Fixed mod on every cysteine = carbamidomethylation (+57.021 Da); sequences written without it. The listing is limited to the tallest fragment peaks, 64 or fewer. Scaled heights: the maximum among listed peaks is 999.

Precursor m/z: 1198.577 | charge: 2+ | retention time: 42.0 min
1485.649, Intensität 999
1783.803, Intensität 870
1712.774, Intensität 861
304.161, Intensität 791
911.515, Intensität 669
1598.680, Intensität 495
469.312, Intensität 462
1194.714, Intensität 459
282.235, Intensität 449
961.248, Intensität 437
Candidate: APMISLANIFEDQGLTEFDER
Confidence: weak
Observed mass: 2395.139 Da
Fragment ions: y2 (304.16), y12 (1485.65), y14 (1712.77), y15 (1783.80)

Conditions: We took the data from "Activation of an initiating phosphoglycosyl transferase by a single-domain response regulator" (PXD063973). Sample: Myxococcus xanthus DK 1622. Sample details: strain: DK1622 background; material: cells. Enzymatic digestion was performed using trypsin. Setup: Orbitrap Exploris 480, HCD.